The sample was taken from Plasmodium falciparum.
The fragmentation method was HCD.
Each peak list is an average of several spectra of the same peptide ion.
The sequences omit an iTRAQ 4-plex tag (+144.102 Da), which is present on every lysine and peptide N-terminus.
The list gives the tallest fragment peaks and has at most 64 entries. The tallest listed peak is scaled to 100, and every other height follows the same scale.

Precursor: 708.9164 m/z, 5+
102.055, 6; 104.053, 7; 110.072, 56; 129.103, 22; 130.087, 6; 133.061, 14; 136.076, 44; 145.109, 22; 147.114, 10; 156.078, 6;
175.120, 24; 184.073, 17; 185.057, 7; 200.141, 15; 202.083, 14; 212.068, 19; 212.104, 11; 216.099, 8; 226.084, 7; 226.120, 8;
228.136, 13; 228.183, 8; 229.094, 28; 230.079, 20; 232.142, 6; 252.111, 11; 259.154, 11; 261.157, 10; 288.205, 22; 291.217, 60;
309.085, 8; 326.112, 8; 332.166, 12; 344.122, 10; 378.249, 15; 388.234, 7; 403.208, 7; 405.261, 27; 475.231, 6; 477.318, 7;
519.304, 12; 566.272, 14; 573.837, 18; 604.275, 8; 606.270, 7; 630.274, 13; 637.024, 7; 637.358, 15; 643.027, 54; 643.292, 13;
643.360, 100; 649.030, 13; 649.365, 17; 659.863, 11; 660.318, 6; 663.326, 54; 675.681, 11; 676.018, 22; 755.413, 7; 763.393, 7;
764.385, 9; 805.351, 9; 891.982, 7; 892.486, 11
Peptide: GYYDHNNHNINNNNNDIHNNDNIPYNNR (prob. 60%)
Fragment assignments: 175.120 (y1) | 403.208 (y3) | 566.272 (y4) | 663.326 (y5) | 332.166 (y5(2+)) | 643.292 (b4) | 630.274 (b9(2+)) | 344.122 (int NND) | 110.072 (immonium H) | 136.076 (immonium Y) | 145.109 (whole tag)